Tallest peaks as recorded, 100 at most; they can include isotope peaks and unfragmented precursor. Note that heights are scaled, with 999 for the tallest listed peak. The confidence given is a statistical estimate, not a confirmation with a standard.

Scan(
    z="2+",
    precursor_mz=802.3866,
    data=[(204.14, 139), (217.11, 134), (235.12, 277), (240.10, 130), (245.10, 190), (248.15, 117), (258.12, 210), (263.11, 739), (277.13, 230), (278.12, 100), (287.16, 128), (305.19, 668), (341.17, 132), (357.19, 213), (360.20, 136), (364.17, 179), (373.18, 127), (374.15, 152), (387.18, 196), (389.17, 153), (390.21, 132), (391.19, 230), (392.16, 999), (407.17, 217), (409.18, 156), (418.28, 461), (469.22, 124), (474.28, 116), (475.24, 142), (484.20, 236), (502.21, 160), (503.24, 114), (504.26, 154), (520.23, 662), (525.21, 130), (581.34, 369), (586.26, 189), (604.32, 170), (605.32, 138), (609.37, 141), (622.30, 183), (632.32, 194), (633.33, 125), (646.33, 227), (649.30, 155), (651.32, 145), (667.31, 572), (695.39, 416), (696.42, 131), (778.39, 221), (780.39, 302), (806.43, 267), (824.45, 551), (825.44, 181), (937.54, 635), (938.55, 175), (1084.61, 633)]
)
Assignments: 204.14 [y2] | 305.19 [y3] | 418.28 [y4] | 581.34 [y5] | 695.39 [y6] | 824.45 [y7] | 937.54 [y8] | 1084.61 [y9] | 263.11 [b2] | 392.16 [b3] | 520.23 [b4] | 667.31 [b5] | 780.39 [b6] | 287.16 [y3-H2O] | 806.43 [y7-H2O] | 245.10 [b2-H2O] | 374.15 [b3-H2O] | 502.21 [b4-H2O] | 649.30 [b5-H2O] | 235.12 [a2] | 364.17 [a3] | 696.42 [y6 isotope] | 825.44 [y7 isotope] | 938.55 [y8 isotope]
Call: (fo)-SFEQFLENYLTGK
How sure: 0.85
Alternative assignments: something unlisted (prob. 0.15)
Theoretical neutral mass: 1602.7566 Da | Matched intensity: 63% | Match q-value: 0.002 | Order taken from the database: S1-F2, G12-K13

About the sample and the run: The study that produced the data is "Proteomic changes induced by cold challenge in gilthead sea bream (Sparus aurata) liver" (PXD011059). Origin (species): Sparus aurata. Peptides were generated by digestion with trypsin. Instrument for these spectra: Q-Tof Ultima. Fragment tolerance: 0.5 m/z.